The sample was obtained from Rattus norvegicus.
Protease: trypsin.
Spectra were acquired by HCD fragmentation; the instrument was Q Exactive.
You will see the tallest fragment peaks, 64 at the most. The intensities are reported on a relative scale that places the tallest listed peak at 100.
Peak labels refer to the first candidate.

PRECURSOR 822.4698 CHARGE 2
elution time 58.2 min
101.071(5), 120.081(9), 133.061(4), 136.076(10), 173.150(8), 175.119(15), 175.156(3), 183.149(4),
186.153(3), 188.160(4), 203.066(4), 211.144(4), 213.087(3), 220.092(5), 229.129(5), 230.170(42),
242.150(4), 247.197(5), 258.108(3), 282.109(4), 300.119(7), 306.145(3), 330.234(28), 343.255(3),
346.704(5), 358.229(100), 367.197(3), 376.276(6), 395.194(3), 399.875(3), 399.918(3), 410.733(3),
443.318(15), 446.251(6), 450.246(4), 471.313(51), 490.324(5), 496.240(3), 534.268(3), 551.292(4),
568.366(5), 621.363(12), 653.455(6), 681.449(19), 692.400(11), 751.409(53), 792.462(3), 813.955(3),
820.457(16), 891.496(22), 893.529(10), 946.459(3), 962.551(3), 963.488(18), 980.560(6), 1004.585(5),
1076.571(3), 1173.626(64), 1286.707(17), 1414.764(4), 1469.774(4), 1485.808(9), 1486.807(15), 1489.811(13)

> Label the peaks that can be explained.
175.119 y1 +R; 450.246 y4 +GFA; 551.292 y5 +T; 751.409 y7 +SI; 963.488 y9 +PD; 1076.571 y10 +L; 1173.626 y11 +P; 1286.707 y12 +L; 358.229 b1 +[+229.1629]-Q; 471.313 b2 +L; 568.366 b3 +P; 681.449 b4 +L; 893.529 b6 +PD; 980.560 b7 +S; 229.129 y2-NH3; 534.268 y5-NH3; 946.459 y9-NH3; 962.551 b7-H2O; 330.234 a1; 443.318 a2; 653.455 a4; 813.955 p-NH3(2+); 183.149 internal LP-CO; 203.066 internal DS; 211.144 internal LP; 213.087 internal PD; 282.109 internal PDS-H2O; 300.119 internal PDS; 306.145 internal TGF; 101.071 immonium Q; 120.081 immonium F; 230.170 tag ion

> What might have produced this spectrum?
[+229.1629]-QLPLPDSITGFAR (99%)

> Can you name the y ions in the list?
y1, y4, y5, y7, y9, y10, y11 and y12.

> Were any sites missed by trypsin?
No missed cleavages.